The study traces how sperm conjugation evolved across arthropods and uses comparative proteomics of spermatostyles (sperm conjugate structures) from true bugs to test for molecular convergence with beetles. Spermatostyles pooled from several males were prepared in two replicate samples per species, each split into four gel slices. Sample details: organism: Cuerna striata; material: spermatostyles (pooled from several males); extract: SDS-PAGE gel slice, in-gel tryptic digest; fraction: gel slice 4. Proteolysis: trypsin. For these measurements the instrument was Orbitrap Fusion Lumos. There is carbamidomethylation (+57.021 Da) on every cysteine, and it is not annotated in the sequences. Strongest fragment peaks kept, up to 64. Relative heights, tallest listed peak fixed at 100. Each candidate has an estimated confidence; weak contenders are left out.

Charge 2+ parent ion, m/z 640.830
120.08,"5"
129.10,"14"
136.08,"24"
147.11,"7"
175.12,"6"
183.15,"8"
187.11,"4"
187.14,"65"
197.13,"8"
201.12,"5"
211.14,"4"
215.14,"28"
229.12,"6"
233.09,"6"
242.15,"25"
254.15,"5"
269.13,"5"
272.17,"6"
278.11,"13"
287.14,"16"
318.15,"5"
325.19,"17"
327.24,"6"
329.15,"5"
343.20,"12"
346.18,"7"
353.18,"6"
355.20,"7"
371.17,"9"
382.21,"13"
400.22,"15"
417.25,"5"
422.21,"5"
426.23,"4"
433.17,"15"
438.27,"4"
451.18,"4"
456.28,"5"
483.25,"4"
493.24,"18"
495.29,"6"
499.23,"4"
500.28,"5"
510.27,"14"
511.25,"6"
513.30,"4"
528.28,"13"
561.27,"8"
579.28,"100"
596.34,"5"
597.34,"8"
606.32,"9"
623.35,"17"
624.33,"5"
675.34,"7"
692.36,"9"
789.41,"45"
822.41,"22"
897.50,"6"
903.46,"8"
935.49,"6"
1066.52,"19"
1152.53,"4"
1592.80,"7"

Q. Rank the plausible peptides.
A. TIYNPLPGYDK
Match probability: 0.99

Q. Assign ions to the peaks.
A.
ion	m/z
y(5)	579.28
a(2)	187.14
y(7)	789.41
b(2)	215.14
imm(Y)	136.08
y(9)	1066.52
internal NPL	325.19
internal PGYD	433.17
y(1)-H2O	129.10
internal YN	278.11
internal PLPGY	528.28
y(6)	692.36
y(5)-H2O	561.27
b(2)-H2O	197.13
y(8)	903.46
internal PL-CO	183.15
y(1)	147.11
internal PGY	318.15
internal PL	211.14
Likely co-fragmented peptide: SGTTIFTIDGNR, charge 2, m/z 641.33; its peaks: y(1) 175.12, y(3) 346.18, y(6) 675.34, y(7) 822.41, y(8) 935.49